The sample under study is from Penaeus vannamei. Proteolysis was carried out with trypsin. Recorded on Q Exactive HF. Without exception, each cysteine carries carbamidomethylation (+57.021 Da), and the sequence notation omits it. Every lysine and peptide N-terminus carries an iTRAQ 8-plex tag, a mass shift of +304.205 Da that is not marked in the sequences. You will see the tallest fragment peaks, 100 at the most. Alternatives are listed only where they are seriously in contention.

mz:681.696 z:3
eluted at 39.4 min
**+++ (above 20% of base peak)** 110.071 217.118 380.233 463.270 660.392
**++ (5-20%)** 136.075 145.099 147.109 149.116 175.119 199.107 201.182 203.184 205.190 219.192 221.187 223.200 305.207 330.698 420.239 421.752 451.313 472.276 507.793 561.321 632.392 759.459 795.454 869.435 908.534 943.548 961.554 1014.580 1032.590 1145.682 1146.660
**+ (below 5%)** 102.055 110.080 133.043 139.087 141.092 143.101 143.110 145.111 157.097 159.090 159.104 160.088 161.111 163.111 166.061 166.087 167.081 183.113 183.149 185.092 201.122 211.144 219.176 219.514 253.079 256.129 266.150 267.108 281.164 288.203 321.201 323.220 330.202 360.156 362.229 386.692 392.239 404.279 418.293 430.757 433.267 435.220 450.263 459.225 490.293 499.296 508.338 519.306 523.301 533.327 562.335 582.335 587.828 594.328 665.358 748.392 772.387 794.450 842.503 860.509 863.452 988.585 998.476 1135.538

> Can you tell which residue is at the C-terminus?
Residue: arginine (R).

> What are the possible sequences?
DVLYIHEPPEEELR
ID confidence: very high
Competing matches: -

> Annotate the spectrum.
102.055,imm E
110.071,imm H
136.075,imm Y
175.119,y1
288.203,y2
386.692,y6(2+)
392.239,a1
420.239,b1
435.220,y7(2+)
519.306,b2
523.301,b6(2+)
587.828,b7(2+)
632.392,b3
772.387,y6
795.454,b4
869.435,y7
908.534,b5
998.476,y8
1135.538,y9

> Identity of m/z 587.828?
Assignment for m/z 587.828: b7(2+), i.e. the first 7 residues (DVLYIHE), charge 2+.